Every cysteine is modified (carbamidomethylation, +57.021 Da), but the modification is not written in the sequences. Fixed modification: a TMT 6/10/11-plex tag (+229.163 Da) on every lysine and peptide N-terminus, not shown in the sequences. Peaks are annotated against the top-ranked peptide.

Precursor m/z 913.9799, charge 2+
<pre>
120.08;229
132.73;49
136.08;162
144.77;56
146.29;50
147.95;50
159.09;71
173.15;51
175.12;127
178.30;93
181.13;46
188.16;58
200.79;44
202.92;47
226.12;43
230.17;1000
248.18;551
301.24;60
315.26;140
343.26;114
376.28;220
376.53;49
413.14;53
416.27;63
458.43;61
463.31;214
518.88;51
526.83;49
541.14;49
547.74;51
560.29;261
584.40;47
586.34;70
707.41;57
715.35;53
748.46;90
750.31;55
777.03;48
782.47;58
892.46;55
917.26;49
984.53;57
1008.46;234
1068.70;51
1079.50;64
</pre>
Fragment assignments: 376.28 -> y1; 463.31 -> y2; 748.46 -> y4; 560.29 -> b3; 1008.46 -> b6; 1079.50 -> b7; 120.08 -> imm(F); 159.09 -> imm(W); 230.17 -> intact tag
Candidate sequences:
- SQDWFDAWVSK | confident, 98%
Precursor error: +2.6 ppm; Bond coverage: 5 of 10; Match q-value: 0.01; Species: Mus musculus; Neutral mass: 1825.945 Da

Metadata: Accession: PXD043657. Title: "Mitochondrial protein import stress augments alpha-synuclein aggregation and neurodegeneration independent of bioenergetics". The sample was taken from Mus musculus. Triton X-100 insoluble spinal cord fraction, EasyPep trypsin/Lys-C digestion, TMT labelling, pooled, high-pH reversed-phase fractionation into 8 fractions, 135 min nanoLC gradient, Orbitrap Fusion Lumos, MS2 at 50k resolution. Sample conditions: material: spinal cord, Triton X-100 insoluble fraction; extract: 0.5% Triton X-100 insoluble fraction. Proteolytic enzyme: trypsin. Spectra from Orbitrap Fusion Lumos.